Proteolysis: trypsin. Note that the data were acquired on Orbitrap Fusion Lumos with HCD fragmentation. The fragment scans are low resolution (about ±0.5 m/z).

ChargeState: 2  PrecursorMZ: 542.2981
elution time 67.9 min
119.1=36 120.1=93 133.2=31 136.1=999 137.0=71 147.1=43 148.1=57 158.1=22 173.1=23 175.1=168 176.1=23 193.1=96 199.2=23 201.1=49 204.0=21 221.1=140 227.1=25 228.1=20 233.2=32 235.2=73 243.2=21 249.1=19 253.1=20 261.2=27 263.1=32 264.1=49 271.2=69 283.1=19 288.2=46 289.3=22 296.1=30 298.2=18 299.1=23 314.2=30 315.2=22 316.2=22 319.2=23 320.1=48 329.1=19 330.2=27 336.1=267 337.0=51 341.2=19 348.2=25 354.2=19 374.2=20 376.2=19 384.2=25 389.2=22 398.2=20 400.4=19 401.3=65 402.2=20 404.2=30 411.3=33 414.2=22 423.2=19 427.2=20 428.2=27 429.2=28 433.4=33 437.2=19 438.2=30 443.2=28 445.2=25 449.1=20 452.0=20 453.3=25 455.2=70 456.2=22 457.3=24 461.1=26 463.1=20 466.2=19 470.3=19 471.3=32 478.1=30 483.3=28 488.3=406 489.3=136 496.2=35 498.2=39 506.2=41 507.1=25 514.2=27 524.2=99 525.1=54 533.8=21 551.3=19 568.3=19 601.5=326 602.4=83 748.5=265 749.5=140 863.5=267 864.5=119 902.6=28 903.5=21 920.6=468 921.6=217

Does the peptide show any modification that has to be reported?
None.

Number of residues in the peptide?
9 amino acid residues.

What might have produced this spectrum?
YGDFLSLLR [0.99]

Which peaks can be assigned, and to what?
175.1: y1, 288.2: y2, 401.3: y3, 488.3: y4, 601.5: y5, 748.5: y6, 863.5: y7, 920.6: y8, 221.1: b2, 336.1: b3, 483.3: b4, 158.1: y1-NH3, 271.2: y2-NH3, 471.3: y4-NH3, 902.6: y8-H2O, 193.1: a2, 120.1: immonium F, 402.2: y3 iso1, 489.3: y4 iso1, 602.4: y5 iso1, 749.5: y6 iso1, 864.5: y7 iso1, 921.6: y8 iso1

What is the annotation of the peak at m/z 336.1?
It is b3 at m/z 336.1: the first 3 residues (YGD), charge 1+.

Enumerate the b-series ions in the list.
b2, b3 and b4.

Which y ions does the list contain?
y1, y2, y3, y4, y5, y6, y7 and y8.

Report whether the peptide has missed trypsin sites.
Missed cleavages: none.